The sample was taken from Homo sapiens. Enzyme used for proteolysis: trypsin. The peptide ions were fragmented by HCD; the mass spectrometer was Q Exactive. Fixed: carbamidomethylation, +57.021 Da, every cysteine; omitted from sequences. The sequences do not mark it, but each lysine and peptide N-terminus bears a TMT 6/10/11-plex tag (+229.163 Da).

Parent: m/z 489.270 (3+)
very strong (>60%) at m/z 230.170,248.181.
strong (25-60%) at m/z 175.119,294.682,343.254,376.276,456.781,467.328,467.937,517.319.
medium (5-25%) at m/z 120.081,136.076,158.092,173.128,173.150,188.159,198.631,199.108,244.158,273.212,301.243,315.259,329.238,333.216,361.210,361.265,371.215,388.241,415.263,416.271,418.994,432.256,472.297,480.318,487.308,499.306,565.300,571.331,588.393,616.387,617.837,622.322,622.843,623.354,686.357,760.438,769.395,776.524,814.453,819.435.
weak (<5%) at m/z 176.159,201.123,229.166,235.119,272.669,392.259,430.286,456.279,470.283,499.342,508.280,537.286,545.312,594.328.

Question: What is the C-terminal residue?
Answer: R, that is, arginine.

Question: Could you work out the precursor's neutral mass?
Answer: In daltons, 1464.788, from (m/z − 1.00728) × 3.

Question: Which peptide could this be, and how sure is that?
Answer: VSTVM(ox)DTVGRR (confidence 0.99)

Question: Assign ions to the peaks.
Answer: 158.092 = y(1)-NH3, 175.119 = y(1), 230.170 = intact tag, 244.158 = y(4)++, 294.682 = y(5)++, 301.243 = a(1), 329.238 = b(1), 371.215 = y(3)-NH3, 388.241 = y(3), 416.271 = b(2), 467.937 = parent-CH4SO+++, 470.283 = y(4)-NH3, 487.308 = y(4), 499.306 = b(3)-H2O, 517.319 = b(3), 571.331 = y(5)-NH3, 588.393 = a(4), 616.387 = b(4), 686.357 = y(6)-NH3, 814.453 = b(6)-CH4SO

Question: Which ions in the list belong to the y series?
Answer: y1, y3, y4 and y5.

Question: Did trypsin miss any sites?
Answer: Missed cleavage count: 1; located after R10.

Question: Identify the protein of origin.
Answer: Complex I assembly factor ACAD9, mitochondrial (ACAD9, Q9H845), residues 460 to 470.

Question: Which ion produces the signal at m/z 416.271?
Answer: m/z: 416.271 | Ion: b(2) | Description: the first 2 residues (VS), charge 1+